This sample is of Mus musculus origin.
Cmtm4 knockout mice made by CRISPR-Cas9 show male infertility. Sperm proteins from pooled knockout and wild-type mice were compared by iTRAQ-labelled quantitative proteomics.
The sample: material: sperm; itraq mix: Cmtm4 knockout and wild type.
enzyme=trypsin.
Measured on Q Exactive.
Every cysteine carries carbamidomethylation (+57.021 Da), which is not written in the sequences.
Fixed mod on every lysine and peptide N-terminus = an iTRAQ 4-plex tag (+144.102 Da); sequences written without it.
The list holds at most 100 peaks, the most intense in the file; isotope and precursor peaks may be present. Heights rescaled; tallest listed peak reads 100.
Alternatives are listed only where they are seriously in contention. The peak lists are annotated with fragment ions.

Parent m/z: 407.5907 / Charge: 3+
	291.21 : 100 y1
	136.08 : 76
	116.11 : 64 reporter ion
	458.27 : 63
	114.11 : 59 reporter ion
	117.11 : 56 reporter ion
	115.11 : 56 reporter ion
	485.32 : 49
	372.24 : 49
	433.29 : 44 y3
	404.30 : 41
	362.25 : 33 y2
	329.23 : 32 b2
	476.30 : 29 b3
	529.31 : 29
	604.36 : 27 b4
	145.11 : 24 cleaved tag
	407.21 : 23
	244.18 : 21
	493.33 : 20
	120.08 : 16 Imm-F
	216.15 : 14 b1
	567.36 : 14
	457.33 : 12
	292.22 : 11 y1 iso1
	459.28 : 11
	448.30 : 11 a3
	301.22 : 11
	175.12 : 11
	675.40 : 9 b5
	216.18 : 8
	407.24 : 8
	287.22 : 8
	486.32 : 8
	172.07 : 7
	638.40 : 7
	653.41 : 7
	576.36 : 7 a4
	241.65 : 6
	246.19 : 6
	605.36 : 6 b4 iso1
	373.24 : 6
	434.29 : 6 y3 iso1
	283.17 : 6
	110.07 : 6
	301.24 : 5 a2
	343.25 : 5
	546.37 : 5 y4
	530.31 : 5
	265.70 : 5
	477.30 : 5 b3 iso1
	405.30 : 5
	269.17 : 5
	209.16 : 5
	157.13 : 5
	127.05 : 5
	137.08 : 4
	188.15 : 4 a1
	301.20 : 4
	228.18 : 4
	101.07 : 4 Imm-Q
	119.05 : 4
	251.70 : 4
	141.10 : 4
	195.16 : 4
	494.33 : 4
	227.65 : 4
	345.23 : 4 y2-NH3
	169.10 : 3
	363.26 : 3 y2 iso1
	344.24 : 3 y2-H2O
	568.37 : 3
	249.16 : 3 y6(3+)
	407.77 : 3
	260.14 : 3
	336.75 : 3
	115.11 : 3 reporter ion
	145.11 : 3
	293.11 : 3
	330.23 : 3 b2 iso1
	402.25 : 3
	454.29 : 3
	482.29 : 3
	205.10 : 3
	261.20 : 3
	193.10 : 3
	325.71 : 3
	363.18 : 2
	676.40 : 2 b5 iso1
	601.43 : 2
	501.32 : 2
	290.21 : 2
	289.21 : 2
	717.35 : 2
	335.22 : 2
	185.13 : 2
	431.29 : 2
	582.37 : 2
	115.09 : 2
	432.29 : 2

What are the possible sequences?
AIFQAIAAK
Confidence in the match: 0.99
Also possible: nothing close